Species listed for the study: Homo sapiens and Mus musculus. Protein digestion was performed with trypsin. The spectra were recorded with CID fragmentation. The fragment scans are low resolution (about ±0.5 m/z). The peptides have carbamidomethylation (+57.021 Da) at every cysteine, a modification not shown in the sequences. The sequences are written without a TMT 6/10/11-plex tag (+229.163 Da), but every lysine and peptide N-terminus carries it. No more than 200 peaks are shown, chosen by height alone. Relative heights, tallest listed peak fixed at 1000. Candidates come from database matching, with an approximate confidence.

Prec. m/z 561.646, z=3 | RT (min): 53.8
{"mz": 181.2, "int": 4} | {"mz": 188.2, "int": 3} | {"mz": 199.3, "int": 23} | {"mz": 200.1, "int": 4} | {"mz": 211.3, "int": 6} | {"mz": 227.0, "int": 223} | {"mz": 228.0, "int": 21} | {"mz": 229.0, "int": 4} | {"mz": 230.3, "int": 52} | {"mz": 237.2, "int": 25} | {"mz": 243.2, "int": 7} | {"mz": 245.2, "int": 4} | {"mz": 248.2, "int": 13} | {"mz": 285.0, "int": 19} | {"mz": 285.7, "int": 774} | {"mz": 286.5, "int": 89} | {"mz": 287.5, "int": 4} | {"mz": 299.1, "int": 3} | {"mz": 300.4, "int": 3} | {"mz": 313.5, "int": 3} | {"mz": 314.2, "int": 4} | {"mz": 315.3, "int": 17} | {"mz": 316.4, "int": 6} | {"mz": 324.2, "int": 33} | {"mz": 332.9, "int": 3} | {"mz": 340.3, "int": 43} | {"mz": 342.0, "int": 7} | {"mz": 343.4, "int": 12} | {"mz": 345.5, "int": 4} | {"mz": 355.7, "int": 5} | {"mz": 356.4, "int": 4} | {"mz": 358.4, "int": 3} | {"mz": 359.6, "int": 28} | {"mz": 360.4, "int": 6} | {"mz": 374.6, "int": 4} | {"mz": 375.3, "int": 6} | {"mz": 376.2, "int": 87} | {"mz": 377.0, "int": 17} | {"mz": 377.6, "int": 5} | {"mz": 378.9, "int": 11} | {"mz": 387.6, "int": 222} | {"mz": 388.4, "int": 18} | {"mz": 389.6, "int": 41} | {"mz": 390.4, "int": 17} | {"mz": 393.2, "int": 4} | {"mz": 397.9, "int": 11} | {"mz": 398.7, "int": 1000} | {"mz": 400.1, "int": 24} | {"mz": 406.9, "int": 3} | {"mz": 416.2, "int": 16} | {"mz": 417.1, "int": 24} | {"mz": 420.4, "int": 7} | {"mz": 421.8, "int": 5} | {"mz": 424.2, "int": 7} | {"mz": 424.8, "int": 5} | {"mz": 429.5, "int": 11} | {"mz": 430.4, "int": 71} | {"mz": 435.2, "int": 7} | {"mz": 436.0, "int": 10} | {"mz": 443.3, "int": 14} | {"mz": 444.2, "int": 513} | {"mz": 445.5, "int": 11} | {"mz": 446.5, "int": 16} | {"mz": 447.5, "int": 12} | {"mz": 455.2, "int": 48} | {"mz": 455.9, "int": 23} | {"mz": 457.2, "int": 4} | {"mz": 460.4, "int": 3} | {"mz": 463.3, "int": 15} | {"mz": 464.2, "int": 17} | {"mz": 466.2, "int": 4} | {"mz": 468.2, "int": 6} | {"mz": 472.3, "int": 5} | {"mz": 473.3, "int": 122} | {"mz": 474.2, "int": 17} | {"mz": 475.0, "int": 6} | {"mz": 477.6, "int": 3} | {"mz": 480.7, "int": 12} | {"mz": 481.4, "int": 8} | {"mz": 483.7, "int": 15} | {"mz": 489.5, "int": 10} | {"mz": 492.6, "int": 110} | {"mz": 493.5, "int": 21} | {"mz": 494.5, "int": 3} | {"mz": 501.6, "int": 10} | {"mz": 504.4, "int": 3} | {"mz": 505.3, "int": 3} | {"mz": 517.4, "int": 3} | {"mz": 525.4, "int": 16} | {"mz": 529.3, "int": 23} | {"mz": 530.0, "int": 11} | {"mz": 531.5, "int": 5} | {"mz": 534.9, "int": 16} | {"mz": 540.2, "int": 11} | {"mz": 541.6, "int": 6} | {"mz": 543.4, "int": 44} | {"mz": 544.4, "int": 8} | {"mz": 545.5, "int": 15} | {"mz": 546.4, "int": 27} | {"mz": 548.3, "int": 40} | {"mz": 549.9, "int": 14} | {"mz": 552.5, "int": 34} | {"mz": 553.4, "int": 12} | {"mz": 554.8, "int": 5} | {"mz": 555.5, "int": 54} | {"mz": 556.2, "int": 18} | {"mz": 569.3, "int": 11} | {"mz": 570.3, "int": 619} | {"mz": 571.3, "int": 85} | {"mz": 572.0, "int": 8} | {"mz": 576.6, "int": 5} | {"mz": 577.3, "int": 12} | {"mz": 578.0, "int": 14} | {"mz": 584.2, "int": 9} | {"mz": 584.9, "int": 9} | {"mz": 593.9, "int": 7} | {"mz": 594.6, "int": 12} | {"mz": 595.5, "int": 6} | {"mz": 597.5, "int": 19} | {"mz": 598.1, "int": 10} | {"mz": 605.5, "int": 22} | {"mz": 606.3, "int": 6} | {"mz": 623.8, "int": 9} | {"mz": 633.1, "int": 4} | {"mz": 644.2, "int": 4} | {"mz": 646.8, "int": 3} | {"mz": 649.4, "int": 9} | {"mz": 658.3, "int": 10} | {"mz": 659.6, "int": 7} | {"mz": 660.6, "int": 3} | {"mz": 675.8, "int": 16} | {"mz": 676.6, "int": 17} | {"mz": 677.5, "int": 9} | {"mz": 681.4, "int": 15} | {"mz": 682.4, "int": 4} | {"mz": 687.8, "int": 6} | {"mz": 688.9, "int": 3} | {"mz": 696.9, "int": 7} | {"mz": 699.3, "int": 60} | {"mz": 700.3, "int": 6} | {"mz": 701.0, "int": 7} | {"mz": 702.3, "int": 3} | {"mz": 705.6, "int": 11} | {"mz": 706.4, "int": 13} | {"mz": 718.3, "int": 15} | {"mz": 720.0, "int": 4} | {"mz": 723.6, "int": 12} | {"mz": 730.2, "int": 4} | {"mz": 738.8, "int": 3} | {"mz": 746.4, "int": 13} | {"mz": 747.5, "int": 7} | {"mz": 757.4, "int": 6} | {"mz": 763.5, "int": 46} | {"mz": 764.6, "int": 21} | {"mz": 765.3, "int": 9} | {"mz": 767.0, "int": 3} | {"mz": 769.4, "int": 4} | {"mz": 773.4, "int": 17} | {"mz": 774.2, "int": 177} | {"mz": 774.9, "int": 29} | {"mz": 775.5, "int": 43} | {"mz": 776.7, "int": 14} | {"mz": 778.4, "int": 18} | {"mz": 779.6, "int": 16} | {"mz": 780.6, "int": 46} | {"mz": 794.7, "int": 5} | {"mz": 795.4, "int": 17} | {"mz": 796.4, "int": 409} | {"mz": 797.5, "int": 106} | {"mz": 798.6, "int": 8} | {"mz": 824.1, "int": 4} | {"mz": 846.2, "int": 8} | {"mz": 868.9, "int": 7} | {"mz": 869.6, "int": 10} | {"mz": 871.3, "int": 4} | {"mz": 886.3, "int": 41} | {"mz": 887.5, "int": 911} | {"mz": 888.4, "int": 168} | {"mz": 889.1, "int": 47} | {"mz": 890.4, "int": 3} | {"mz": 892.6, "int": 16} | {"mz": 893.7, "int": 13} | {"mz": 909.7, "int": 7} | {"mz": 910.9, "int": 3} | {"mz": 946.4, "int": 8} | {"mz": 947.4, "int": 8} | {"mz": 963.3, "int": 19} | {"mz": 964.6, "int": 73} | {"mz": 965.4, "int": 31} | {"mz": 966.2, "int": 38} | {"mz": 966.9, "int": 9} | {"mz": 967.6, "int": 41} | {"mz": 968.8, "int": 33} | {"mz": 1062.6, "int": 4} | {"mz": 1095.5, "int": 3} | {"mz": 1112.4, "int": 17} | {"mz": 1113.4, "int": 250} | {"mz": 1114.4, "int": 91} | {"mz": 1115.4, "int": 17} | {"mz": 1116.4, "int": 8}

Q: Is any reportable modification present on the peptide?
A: Yes, this peptide has oxidation on M5.

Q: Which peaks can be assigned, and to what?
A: 376.2 (y(1) +K), 570.3 (y(3) +PP), 285.7 (y(3)(2+)), 699.3 (y(4) +E), 796.4 (y(5) +P), 398.7 (y(5)(2+)), 774.2 (b(5)), 387.6 (b(5)(2+)), 887.5 (b(6) +L), 444.2 (b(6)(2+)), 492.6 (b(7)(2+) +P), 1113.4 (b(8) +E), 548.3 (b(8)-18(2+)), 473.3 (y(2) or b(2)), 571.3 (y(3) isotope), 700.3 (y(4) isotope), 797.5 (y(5) isotope), 888.4 (b(6) isotope), 1114.4 (b(8) isotope)

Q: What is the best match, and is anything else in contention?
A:
* DQGPM[Oxidation]LPEPPK (99%)

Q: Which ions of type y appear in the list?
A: y1, y3, y4 and y5.

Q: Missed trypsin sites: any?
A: Missed cleavages: none.

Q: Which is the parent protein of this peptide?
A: Microtubule-associated protein 6 (Map6, Q7TSJ2, Mus musculus), residues 819 to 829.

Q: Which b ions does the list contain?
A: b5, b6, b7 and b8.